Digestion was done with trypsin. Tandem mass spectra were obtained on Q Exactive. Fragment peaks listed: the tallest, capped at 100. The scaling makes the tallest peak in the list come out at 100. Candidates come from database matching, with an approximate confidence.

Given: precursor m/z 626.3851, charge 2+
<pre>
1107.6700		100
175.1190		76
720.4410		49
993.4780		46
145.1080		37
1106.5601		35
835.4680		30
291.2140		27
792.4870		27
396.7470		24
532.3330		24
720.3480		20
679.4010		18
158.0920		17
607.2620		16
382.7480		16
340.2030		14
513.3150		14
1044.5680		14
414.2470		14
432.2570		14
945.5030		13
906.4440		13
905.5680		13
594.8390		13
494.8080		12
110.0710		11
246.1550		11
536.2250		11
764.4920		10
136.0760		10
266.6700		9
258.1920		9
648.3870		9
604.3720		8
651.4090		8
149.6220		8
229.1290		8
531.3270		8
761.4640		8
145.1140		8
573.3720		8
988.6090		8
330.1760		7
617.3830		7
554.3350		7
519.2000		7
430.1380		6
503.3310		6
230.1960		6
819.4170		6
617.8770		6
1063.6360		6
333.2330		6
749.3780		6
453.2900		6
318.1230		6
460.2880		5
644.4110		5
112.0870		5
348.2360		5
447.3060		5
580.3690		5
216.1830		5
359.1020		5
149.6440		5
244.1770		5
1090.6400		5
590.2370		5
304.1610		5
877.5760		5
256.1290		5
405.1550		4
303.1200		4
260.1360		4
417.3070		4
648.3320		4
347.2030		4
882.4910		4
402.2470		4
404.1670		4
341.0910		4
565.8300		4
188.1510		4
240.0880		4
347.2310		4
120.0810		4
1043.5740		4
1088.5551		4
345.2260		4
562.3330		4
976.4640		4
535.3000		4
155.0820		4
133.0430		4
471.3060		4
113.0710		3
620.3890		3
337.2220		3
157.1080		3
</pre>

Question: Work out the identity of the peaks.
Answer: {"291.21": "y1", "679.40": "y4", "340.20": "y4^2", "792.49": "y5", "396.75": "y5^2", "905.57": "y6", "453.29": "y6^2", "246.16": "b1", "347.20": "b2", "460.29": "b3", "573.37": "b4", "988.61": "y7-H2O", "494.81": "y7-H2O^2", "617.38": "precursor-H2O^2", "617.88": "precursor-NH3^2"}

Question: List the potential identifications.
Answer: [+144.1021]-TTLLQM[+15.9949]LK[+144.1021], 85%

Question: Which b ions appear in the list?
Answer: b1, b2, b3 and b4.

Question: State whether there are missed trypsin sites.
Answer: Missed sites: 0.